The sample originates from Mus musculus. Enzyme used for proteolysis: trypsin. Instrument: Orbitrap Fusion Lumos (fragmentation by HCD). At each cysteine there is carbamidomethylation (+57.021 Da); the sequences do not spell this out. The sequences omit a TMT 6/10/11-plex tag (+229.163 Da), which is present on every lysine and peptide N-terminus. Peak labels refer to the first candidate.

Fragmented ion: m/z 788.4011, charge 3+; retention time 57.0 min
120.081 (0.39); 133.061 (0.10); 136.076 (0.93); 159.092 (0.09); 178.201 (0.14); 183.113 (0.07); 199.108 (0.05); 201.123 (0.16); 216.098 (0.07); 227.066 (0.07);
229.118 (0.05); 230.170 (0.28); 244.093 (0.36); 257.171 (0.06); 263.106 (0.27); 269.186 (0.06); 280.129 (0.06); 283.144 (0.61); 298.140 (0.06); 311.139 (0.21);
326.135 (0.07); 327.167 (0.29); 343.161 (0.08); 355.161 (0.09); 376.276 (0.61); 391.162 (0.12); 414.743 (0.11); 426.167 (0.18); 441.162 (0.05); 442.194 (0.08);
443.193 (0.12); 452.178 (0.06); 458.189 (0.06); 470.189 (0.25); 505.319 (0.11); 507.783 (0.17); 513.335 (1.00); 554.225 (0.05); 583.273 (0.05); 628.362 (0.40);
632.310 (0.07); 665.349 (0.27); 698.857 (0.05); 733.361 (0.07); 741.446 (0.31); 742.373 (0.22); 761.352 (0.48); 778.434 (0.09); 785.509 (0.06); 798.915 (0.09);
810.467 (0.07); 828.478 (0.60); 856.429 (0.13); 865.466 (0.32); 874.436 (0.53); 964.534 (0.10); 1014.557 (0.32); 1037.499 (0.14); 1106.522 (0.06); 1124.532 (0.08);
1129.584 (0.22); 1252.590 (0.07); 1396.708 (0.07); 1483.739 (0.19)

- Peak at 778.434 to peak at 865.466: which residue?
  A residue mass of 87.032, that of serine (S), matches the observed gap of 87.032.

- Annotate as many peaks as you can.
  y(1) at 376.276; y(2) at 505.319; y(3) at 665.349; y(4) at 778.434; y(5) at 865.466; y(6) at 964.534; b(4) at 632.310; b(5) at 761.352; b(6) at 874.436; b(7) at 1037.499; b(8) at 1124.532; b(9) at 1252.590; b(6)-H2O at 856.429; b(8)-H2O at 1106.522; a(5) at 733.361; immonium F at 120.081; immonium Y at 136.076; cleaved tag at 230.170

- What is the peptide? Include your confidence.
  EEGSELYSQFVSLCEK
Reliability: near certain

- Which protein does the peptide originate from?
  D-aminoacyl-tRNA deacylase 2 (Dtd2, Q8BHA3), residues 113 to 128.

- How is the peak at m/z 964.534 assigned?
  Peak at m/z 964.534, assigned y(6): the last 6 residues (VSLCEK), charge 1+.

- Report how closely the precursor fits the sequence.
  The mass error is +2.0 ppm, as the calculated m/z is 788.3996.

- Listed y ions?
  y1, y2, y3, y4, y5 and y6.